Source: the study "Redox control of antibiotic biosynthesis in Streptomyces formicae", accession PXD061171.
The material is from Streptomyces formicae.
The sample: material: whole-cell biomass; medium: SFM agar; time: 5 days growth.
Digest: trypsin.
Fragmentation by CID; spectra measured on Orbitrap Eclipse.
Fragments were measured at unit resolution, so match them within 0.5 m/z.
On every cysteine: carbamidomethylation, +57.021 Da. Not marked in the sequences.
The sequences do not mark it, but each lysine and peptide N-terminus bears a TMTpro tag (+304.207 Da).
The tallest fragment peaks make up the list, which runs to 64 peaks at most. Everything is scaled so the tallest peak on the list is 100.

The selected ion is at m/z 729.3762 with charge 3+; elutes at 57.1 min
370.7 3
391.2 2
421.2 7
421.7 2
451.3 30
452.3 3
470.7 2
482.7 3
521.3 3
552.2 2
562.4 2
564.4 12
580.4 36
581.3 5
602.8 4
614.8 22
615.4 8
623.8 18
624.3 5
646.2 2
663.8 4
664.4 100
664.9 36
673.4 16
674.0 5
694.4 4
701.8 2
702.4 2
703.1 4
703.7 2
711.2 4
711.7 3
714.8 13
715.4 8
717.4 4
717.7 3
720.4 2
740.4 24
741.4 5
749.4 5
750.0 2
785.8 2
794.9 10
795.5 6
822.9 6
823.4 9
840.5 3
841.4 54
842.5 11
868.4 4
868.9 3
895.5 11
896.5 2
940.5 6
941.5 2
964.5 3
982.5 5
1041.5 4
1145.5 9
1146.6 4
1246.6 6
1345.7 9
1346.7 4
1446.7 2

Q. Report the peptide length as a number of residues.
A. A total of 14 residues.

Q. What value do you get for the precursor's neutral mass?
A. 2185.107 Da [(m/z − 1.00728) × 3].

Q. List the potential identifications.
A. TTSDSVSYTVTCEK
Reliability: very strong

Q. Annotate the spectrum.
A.
| m/z | ion |
|---|---|
| 370.7 | y3^2 |
| 421.2 | y4^2 |
| 451.3 | y1 |
| 452.3 | y1 13C |
| 482.7 | b7-H2O^2 |
| 521.3 | y6^2 |
| 564.4 | b8-H2O^2 |
| 580.4 | y2 |
| 581.3 | y2 13C |
| 602.8 | y7^2 |
| 614.8 | b9-H2O^2 |
| 623.8 | b9^2 |
| 664.4 | b10-H2O^2 |
| 673.4 | b10^2 |
| 714.8 | b11-H2O^2 |
| 740.4 | y3 |
| 741.4 | y3 13C |
| 794.9 | b12-H2O^2 |
| 823.4 | y4-H2O |
| 840.5 | y12^2 |
| 841.4 | y4 |
| 842.5 | y4 13C |
| 868.4 | b13^2 |
| 895.5 | b6 |
| 896.5 | b6 13C |
| 940.5 | y5 |
| 941.5 | y5 13C |
| 964.5 | b7-H2O |
| 982.5 | b7 |
| 1041.5 | y6 |
| 1145.5 | b8 |
| 1146.6 | b8 13C |
| 1246.6 | b9 |
| 1345.7 | b10 |
| 1346.7 | b10 13C |
| 1446.7 | b11 |

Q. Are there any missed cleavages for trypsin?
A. There are none.

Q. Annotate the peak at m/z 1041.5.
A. Identity of m/z 1041.5: y6 - the last 6 residues (TVTCEK), charge 1+.